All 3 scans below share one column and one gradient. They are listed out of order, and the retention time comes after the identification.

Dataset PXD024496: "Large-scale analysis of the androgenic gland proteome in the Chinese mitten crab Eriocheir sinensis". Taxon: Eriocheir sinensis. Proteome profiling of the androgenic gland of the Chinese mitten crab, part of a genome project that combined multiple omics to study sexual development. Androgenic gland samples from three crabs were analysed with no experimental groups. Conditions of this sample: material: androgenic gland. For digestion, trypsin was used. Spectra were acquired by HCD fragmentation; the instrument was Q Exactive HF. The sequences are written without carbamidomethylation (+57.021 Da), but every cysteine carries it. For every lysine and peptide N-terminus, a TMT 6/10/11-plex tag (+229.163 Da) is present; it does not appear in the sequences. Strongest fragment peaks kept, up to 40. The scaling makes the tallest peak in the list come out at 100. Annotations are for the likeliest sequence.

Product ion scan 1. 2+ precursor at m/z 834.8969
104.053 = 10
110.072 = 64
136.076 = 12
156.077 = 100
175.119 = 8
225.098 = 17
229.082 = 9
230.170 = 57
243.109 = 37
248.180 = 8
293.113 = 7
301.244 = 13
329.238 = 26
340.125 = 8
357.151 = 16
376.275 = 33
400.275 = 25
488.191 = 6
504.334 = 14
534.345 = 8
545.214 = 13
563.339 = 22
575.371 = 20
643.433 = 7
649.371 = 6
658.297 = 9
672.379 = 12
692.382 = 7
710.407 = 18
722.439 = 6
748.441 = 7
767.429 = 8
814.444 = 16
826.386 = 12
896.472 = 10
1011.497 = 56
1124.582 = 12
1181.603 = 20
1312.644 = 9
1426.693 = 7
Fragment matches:
104.053,imm M
110.072,imm H
136.076,imm Y
156.077,y(1)
225.098,y(2)-H2O
230.170,intact tag
243.109,y(2)
301.244,a(1)
329.238,b(1)
340.125,y(3)-NH3
357.151,y(3)
400.275,b(2)
488.191,y(4)
545.214,y(5)
563.339,b(3)
658.297,y(6)
710.407,b(4)
767.429,b(5)
826.386,parent-NH3 2+
896.472,b(6)
1011.497,b(7)
1124.582,b(8)
1181.603,b(9)
1312.644,b(10)
1426.693,b(11)
Leading candidate: VAYFGEDIGMNSH - confident
Recorded at 45.8 min

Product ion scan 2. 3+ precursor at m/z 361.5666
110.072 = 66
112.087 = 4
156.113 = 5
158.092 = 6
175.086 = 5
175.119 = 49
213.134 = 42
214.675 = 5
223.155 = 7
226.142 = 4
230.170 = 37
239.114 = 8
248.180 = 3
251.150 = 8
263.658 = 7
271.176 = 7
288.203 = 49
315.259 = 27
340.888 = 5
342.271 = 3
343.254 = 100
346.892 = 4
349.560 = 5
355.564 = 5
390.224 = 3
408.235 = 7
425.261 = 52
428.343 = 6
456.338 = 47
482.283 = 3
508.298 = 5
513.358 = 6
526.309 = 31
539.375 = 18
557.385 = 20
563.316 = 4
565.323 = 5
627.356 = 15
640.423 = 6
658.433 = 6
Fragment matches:
110.072,imm H
112.087,imm R-NH3
213.134,y(3) 2+
230.170,intact tag
251.150,y(2)-H2O
263.658,y(4) 2+
315.259,a(1)
343.254,b(1)
355.564,parent-H2O 3+
408.235,y(3)-NH3
425.261,y(3)
428.343,a(2)
456.338,b(2)
508.298,y(4)-H2O
526.309,y(4)
539.375,b(3)-H2O
557.385,b(3)
627.356,y(5)
640.423,b(4)-H2O
658.433,b(4)
Leading candidate: ILTTRLH - fairly confident
Recorded at 24.1 min

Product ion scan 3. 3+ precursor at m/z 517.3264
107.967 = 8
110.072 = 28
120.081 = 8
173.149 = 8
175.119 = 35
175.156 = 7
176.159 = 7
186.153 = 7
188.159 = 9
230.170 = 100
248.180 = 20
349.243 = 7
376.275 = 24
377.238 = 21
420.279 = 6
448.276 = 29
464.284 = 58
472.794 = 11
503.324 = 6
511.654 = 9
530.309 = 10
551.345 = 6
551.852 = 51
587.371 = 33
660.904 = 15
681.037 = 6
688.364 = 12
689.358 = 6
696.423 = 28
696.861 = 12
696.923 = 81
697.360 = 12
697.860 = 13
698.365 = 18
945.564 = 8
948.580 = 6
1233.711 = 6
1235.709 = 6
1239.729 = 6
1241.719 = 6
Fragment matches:
120.081,imm F
230.170,intact tag
349.243,a(1)
376.275,y(1)
377.238,b(1)
420.279,a(2)
448.276,b(2)
503.324,y(5) 2+
511.654,parent-NH3 3+
551.852,y(6) 2+
587.371,y(7) 2+
Leading candidate: FAPQSGKK - confident
Recorded at 22.3 min